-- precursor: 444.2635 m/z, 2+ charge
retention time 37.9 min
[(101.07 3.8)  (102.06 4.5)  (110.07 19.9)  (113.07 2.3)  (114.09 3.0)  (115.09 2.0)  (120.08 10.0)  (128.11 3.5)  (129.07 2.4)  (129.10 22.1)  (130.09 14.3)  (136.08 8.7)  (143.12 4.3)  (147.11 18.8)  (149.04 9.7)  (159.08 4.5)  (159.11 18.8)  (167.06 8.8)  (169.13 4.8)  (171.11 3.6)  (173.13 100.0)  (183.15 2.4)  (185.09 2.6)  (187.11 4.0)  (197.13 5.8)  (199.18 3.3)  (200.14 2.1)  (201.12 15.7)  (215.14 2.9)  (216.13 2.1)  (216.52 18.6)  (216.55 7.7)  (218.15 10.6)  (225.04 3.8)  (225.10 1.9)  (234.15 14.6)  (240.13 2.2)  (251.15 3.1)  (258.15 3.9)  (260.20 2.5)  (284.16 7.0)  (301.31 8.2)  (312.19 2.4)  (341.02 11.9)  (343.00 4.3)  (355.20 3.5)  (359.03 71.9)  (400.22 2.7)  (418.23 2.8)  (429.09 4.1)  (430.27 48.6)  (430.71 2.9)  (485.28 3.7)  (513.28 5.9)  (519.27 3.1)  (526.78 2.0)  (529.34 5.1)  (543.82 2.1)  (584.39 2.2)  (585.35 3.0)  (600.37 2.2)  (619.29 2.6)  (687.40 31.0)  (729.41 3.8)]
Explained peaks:
  147.11 y_1
  234.15 y_2
  430.27 y_4
  529.34 y_5
  600.37 y_6
  687.40 y_7
  201.12 b_2
  129.10 y_1-18
  130.09 y_1-17
  216.13 y_2-18
  173.13 a_2
  143.12 int. AV-28
  159.08 int. SA
  159.11 int. VS-28
  169.13 int. VP-28
  171.11 int. AV
  187.11 int. VS
  197.13 int. VP
  240.13 int. SAV-18
  258.15 int. SAV
  284.16 int. PVS
  355.20 int. SAVP
ID: SISAVPVSK [99%]
Modified residues: none
Theoretical neutral mass: 886.5124 Da
Precursor error: +0.1 ppm
Intensity explained: 55%
Bond coverage: 6 of 8
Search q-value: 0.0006
Source protein: Probable arginine--tRNA ligase, mitochondrial (Rars2, Q3U186)
Protein positions: 27-35
Residues whose order the peaks leave open: S1-I2, P6-V7

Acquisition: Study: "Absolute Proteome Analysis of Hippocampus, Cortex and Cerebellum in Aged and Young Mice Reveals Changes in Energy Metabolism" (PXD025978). Derived from Mus musculus. Sample details: strain: C57BL/10J; extract: SDS lysate, MED FASP LysC and trypsin digest. Digestion: trypsin. Fragmentation by HCD; spectra measured on Q Exactive HF.